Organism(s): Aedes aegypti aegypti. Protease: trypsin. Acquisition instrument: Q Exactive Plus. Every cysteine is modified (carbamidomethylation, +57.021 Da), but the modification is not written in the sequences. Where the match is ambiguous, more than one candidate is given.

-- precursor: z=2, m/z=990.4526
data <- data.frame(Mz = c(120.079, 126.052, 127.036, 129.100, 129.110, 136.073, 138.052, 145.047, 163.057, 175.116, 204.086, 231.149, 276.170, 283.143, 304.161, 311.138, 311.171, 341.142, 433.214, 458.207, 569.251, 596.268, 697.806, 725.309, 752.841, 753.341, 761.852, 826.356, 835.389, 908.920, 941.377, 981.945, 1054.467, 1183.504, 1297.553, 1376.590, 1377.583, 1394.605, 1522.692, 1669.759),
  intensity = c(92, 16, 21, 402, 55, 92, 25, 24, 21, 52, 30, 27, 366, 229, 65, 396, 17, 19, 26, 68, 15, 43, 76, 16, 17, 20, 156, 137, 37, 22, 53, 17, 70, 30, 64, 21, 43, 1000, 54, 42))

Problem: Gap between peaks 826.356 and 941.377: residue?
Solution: Taking the difference yields 115.021, in agreement with aspartate (D), residue mass 115.027.

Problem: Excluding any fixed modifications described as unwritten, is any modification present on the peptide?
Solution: No modification to report.

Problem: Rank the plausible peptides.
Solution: YFFKPNELDTEYEER (confident)

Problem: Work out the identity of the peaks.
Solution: 304.161 y2, 596.268 y4, 725.309 y5, 826.356 y6, 941.377 y7, 1054.467 y8, 1183.504 y9, 1297.553 y10, 1394.605 y11, 697.806 y11(2+), 1522.692 y12, 761.852 y12(2+), 1669.759 y13, 835.389 y13(2+), 908.920 y14(2+), 311.138 b2, 458.207 b3, 1376.590 y11-18, 1377.583 y11-17, 752.841 y12-18(2+), 753.341 y12-17(2+), 283.143 a2, 981.945 p-17(2+), 276.170 FK internal, 120.079 immonium F, 136.073 immonium Y